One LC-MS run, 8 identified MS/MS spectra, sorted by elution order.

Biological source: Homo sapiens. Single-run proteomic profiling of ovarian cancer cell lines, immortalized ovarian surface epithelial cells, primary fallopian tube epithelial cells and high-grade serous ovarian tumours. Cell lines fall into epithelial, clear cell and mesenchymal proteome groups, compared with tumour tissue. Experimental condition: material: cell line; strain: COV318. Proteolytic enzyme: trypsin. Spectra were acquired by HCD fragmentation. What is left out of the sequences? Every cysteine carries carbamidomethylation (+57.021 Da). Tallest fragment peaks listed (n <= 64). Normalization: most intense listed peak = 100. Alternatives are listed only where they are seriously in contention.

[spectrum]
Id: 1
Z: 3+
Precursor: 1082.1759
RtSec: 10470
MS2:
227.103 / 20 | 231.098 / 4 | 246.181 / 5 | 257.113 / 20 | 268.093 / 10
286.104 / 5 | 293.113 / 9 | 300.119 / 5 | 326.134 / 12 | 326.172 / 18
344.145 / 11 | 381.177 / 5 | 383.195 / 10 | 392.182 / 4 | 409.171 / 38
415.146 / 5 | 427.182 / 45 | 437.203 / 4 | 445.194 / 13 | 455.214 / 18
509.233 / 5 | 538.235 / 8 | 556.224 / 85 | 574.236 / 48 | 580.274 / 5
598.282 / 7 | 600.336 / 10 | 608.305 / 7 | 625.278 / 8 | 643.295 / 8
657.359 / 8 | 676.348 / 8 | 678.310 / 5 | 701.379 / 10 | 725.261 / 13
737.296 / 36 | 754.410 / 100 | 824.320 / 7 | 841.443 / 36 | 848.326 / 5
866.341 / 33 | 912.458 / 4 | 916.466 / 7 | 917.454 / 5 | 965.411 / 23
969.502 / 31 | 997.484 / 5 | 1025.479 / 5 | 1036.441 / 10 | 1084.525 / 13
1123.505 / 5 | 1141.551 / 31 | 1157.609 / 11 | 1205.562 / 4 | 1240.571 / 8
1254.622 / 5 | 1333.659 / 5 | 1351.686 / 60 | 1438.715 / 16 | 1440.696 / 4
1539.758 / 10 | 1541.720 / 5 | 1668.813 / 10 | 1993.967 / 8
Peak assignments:
246.181  y2+ +VK
600.336  y5+ +PEQ
657.359  y6+ +G
754.410  y7+ +P
841.443  y8+ +S
969.502  y10+ +GA
1084.525  y11+ +D
1141.551  y12+ +G
1254.622  y13+ +L
1351.686  y14+ +P
676.348  y14++
1438.715  y15+ +S
1539.758  y16+ +T
1668.813  y17+ +E
1993.967  y20+ +PEV
997.484  y20++
257.113  b2+ +(ac)-VD
344.145  b3+ +S
445.194  b4+ +T
574.236  b5+ +E
737.296  b6+ +Y
866.341  b7+ +E
965.411  b8+ +V
1036.441  b9+ +A
326.134  b3-H2O+
427.182  b4-H2O+
556.224  b5-H2O+
848.326  b7-H2O+
227.103  int PE
231.098  int TE
293.113  int EY
326.172  int PEV
381.177  int PGPE
383.195  int PLGD
392.182  int YEV
455.214  int PEVE
509.233  int PGPEQ
608.305  int PGPEQV
643.295  int PEVETS
Interpretation: (ac)-VDSTEYEVASQPEVETSPLGDGASPGPEQVK
Chance of being right: 0.99
Calculated monoisotopic mass: 3243.4943 Da; Residues whose order the peaks leave open: V1-D2, S10-Q11, P12-V14, G22-A23, P27-Q29, V30-K31

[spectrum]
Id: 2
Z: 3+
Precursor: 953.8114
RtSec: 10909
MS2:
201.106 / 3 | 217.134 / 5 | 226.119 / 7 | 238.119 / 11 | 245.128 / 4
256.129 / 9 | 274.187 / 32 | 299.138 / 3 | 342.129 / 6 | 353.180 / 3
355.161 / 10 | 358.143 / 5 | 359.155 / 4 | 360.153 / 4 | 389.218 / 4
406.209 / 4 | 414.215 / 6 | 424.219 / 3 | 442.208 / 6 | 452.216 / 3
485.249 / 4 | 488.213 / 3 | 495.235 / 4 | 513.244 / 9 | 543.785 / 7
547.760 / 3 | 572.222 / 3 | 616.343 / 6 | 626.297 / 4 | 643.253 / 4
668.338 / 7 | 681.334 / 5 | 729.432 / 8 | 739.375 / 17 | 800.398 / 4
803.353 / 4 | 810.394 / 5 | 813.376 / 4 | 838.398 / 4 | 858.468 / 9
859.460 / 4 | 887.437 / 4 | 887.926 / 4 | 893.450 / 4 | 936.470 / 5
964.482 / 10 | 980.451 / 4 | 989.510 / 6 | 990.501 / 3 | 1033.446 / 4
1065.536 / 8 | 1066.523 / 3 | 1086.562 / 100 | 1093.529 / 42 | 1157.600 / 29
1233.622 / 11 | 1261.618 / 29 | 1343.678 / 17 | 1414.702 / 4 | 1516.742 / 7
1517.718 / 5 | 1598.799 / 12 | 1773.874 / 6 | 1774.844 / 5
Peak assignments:
274.187  y2+ +VR
389.218  y3+ +D
616.343  y5+ +QV
729.432  y6+ +L
858.468  y7+ +E
989.510  y8+ +M
1086.562  y9+ +P
543.785  y9++
1157.600  y10+ +A
1343.678  y11+ +W
1598.799  y14+ +PSA
668.338  b6+
739.375  b7+ +A
893.450  b9+ +PG
964.482  b10+ +A
1093.529  b11+ +E
1261.618  b13+ +PA
1516.742  b16+ +PSA
1773.874  b18+ +WA
887.437  b18++
1065.536  a11+
1233.622  a13+
226.119  int APG
238.119  int APS-H2O
256.129  int APS
353.180  int PAPS
355.161  int GEAP
358.143  int PME
424.219  int PAPSA
442.208  int PSAW
452.216  int PGAEP
513.244  int PSAWA
Interpretation: LPRN(deam)GEAPGAEPAPSAWAPMELQVDVR
Chance of being right: 0.99
Calculated monoisotopic mass: 2858.4021 Da; Residues whose order the peaks leave open: L1-E6, P8-G9, P12-A13, P14-A16, Q23-V24, V26-R27

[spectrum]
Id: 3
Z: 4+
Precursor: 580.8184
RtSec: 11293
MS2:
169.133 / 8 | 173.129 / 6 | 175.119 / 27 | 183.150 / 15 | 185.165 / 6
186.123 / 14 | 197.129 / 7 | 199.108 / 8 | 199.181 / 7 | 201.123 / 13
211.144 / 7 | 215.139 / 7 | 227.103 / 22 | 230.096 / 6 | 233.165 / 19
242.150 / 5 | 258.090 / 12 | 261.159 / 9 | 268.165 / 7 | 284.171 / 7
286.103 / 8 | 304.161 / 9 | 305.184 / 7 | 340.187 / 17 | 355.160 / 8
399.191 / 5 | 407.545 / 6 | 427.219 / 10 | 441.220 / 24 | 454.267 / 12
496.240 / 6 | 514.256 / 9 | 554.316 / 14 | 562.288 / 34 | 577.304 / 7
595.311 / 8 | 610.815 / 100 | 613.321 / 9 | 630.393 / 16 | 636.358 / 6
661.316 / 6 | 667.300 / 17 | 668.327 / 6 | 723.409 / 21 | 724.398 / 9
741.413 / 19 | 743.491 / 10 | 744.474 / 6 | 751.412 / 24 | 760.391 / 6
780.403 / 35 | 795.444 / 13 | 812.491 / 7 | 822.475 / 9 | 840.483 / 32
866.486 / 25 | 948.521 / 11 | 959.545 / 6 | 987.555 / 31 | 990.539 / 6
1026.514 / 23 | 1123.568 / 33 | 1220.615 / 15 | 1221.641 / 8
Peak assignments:
175.119  y1+ +R
304.161  y2+ +E
441.220  y3+ +H
795.444  y6+ +QLL
866.486  y7+ +A
1026.514  y8+ +C
1123.568  y9+ +P
562.288  y9++
1220.615  y10+ +P
610.815  y10++
407.545  y10+++
454.267  b4+
741.413  b7+ +LSS
840.483  b8+ +V
987.555  b9+ +F
211.144  b2-NH3+
723.409  b7-H2O+
822.475  b8-H2O+
812.491  a8+
169.133  int VP-CO
173.129  int LS-CO
197.129  int VP
199.108  int PE-CO
201.123  int LS
227.103  int PE
230.096  int PC-CO
233.165  int FL-CO
242.150  int QL
258.090  int PC
261.159  int FL
340.187  int PEL
427.219  int PELS
613.321  int PELSSV
Interpretation: KVPELSSVFLPPCAQLLHER
Chance of being right: 0.99
Calculated monoisotopic mass: 2319.2409 Da; Residues whose order the peaks leave open: K1-E4, L5-S7, Q15-L17

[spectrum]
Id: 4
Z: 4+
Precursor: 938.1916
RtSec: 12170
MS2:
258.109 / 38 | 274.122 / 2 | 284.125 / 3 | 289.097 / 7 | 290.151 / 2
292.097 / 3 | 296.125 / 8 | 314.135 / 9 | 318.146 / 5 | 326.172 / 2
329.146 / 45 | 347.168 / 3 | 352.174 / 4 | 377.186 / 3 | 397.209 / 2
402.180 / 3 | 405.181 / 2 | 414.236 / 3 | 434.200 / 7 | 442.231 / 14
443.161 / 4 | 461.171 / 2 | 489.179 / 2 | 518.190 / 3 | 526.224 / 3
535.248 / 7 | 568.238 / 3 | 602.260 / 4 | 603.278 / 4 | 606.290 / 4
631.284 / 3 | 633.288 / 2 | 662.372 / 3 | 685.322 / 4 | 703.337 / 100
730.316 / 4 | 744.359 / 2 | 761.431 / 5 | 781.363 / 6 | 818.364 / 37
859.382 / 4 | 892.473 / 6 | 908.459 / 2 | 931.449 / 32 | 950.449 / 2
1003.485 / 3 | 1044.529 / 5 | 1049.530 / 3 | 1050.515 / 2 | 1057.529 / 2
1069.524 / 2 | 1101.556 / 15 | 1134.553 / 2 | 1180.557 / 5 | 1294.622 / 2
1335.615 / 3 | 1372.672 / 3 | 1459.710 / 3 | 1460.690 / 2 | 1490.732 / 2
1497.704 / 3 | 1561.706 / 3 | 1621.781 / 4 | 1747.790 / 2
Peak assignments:
347.168  y3+ +DGR
434.200  y4+ +S
535.248  y5+ +T
606.290  y6+ +A
703.337  y7+ +P
352.174  y7++
818.364  y8+ +D
931.449  y9+ +L
1044.529  y10+ +L
1101.556  y11+ +G
1335.615  y13+ +SM(ox)
1561.706  y15+ +PE
781.363  y15++
258.109  b3+ +DAA
329.146  b4+ +A
442.231  b5+ +I
602.260  b6+ +C
730.316  b7+ +Q
1490.732  b15+
1621.781  b16+ +M
685.322  y7-H2O+
631.284  b13-NH3++
414.236  a5+
274.122  int IC
284.125  int DPA
289.097  int CQ
292.097  int SM(ox)G
296.125  int SPE-H2O
314.135  int SPE
318.146  int PGY
326.172  int LDP
397.209  int LDPA
402.180  int ICQ
405.181  int SM(ox)GL
461.171  int PESM(ox)
518.190  int PESM(ox)G
568.238  int PGYYS
Interpretation: DAAAICQPSAGVHIVMPGYYSPESM(ox)GLLDPATSDGR
Chance of being right: 0.99
Calculated monoisotopic mass: 3748.7171 Da; Residues whose order the peaks leave open: D1-A3, P8-V15, P17-S21, P22-E23, S24-M25, D34-R36

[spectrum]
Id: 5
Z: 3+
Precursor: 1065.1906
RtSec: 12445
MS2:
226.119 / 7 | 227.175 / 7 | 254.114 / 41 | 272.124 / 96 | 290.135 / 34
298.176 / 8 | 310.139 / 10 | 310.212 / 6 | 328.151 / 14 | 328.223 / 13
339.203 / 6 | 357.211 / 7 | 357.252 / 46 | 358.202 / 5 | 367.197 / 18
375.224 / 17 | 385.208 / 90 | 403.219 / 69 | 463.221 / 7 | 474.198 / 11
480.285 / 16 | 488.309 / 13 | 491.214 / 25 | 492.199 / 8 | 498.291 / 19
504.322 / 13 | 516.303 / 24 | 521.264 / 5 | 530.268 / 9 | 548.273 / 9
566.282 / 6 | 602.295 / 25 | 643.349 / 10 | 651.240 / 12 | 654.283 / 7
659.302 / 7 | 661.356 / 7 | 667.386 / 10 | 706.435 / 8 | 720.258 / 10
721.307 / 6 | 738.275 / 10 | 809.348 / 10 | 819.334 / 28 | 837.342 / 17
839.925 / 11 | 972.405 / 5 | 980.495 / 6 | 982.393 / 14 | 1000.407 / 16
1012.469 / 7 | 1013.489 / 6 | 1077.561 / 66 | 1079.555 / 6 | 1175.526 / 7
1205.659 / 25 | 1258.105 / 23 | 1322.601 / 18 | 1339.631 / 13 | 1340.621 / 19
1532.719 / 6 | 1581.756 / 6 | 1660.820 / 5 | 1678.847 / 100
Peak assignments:
357.252  y3+ +PIK
504.322  y4+ +F
667.386  y5+ +Y
1077.561  y9+
1205.659  y10+ +K
1678.847  y15+
839.925  y15++
1258.105  y22++
1339.631  y23++ +Y
290.135  b3+ +STT
403.219  b4+ +L
516.303  b5+ +I
272.124  b3-H2O+
385.208  b4-H2O+
498.291  b5-H2O+
661.356  b6-H2O+
375.224  a4+
488.309  a5+
227.175  int LI
310.139  int PTE-H2O
310.212  int TLI-H2O
328.151  int PTE
328.223  int TLI
474.198  int PGGFD
491.214  int YPTE
602.295  int PGGFDK
651.240  int PTEYC
738.275  int PTEYCS
Interpretation: STTLIYPTEYCSVPGGFDKPPSEYFPIK
Chance of being right: 0.90
Calculated monoisotopic mass: 3192.5366 Da; Residues whose order the peaks leave open: S1-T3, P7-V13, P14-D18, P20-E23, P26-K28

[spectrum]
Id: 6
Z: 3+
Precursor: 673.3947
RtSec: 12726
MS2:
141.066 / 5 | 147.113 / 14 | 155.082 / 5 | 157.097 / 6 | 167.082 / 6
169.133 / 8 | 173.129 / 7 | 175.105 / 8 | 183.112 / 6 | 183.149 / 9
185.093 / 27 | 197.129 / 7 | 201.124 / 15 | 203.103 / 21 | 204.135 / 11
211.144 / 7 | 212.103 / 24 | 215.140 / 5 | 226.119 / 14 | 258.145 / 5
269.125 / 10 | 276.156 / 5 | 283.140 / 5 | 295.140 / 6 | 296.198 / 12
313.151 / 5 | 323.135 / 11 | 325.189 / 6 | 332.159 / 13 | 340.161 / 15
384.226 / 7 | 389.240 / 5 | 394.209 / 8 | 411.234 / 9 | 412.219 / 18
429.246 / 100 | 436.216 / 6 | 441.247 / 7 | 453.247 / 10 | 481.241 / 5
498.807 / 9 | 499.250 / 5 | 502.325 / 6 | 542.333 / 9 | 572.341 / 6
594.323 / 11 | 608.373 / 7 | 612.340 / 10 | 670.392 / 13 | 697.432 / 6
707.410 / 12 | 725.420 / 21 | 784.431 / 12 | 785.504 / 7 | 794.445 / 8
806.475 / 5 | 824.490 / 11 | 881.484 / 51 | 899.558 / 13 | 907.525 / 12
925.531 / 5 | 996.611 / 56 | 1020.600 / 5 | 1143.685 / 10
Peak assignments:
147.113  y1+ +K
204.135  y2+ +G
429.246  y4+ +PQ
542.333  y5+ +I
670.392  y7+ +GA
784.431  y8+ +N
881.484  y9+ +P
441.247  y9++
201.124  b2+ +LS
725.420  b8+
925.531  b10+ +SL
411.234  y4-H2O+
412.219  y4-NH3+
183.112  b2-H2O+
296.198  b3-H2O+
707.410  b8-H2O+
794.445  b9-H2O+
907.525  b10-H2O+
1020.600  b11-H2O+
173.129  a2+
155.082  int PG
157.097  int GV
169.133  int VP-CO
183.149  int IP-CO
197.129  int VP
211.144  int IP
212.103  int PN
226.119  int PQ
258.145  int TGV
269.125  int PNG
283.140  int PQG
313.151  int PGTG
340.161  int PNGA
453.247  int PNGAI
499.250  int PGTGVS
Interpretation: LSIPGTGVSLLVPNGAIPQGK
Chance of being right: 0.99
Calculated monoisotopic mass: 2017.1572 Da; Residues whose order the peaks leave open: L1-S2, I3-V8, S9-L10, L11-V12, G15-A16, P18-Q19

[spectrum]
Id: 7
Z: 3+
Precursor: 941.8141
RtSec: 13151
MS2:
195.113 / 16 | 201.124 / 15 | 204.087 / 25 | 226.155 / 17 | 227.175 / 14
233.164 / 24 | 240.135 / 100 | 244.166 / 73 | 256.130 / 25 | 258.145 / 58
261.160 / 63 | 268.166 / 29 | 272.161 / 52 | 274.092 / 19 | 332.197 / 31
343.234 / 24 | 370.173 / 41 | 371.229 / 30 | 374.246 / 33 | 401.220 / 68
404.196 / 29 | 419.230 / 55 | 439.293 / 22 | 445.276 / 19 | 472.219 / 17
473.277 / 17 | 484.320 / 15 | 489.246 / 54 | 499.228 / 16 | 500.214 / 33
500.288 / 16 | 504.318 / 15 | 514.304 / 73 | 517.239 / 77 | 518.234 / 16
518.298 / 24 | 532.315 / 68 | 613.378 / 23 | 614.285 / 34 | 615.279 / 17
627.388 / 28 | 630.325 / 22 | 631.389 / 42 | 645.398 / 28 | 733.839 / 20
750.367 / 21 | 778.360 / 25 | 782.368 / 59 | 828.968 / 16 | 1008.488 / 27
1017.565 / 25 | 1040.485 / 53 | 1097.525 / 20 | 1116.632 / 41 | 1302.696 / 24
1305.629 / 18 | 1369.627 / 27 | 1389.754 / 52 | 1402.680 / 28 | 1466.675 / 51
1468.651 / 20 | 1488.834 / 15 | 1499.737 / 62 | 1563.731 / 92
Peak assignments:
244.166  y2+ +PK
404.196  y3+ +C
778.360  y6+ +NM(ox)L
1369.627  y11+
1466.675  y12+ +P
733.839  y12++
1563.731  y13+ +P
782.368  y13++
1040.485  y18++
258.145  b3+ +VSA
371.229  b4+ +L
518.298  b5+ +F
226.155  y2-H2O+
1305.629  y11-CH4SO+
1402.680  y12-CH4SO+
1499.737  y13-CH4SO+
750.367  y13-CH4SO++
1008.488  y18-CH4SO++
240.135  b3-H2O+
500.288  b5-H2O+
343.234  a4+
256.130  int PAS
272.161  int SAL
332.197  int ALF
370.173  int PASN
374.246  int LFL
419.230  int SALF
517.239  int PASNF
Interpretation: VSALFLLPASNFPPPHLEDNM(ox)LCPK
Chance of being right: 0.90
Calculated monoisotopic mass: 2822.4135 Da; Residues whose order the peaks leave open: V1-A3, P8-F12, P15-D19, N20-L22, P24-K25

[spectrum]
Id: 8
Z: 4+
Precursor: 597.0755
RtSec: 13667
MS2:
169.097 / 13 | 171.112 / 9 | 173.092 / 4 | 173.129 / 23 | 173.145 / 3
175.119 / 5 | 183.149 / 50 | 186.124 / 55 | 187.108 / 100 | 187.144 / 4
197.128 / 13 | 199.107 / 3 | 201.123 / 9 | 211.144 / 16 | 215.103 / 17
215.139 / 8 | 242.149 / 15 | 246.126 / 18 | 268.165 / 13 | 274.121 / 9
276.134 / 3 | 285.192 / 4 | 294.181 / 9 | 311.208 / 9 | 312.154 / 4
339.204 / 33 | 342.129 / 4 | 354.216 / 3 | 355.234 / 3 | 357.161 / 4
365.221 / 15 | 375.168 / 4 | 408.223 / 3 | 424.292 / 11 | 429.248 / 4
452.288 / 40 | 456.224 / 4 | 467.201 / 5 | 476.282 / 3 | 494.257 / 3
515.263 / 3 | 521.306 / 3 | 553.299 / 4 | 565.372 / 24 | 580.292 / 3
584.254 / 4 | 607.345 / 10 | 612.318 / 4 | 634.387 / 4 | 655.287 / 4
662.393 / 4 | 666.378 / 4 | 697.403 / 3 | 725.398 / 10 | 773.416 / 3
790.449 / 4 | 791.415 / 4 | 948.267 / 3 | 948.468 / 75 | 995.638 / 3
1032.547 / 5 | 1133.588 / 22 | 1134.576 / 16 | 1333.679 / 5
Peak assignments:
294.181  y2+ +FK
365.221  y3+ +A
494.257  y4+ +E
607.345  y5+ +I
948.468  y8+ +PED
1133.588  y10+ +GK
1333.679  y12+ +TV
215.103  b2+ +DV
312.154  b3+ +P
553.299  b6+ +IGA
666.378  b7+ +I
187.108  a2+
242.149  int IGA
268.165  int PIG
285.192  int VGK
339.204  int PIGA
342.129  int PED
355.234  int IGAI
357.161  int CIT-H2O
375.168  int CIT
452.288  int PIGAI
565.372  int PIGAII
584.254  int PEDIE
Interpretation: DVPIGAIICITVGKPEDIEAFK
Chance of being right: 0.99
Calculated monoisotopic mass: 2384.2661 Da; Residues whose order the peaks leave open: D1-V2, I4-A6, I8-I10, T11-V12, G13-K14, P15-D17, F21-K22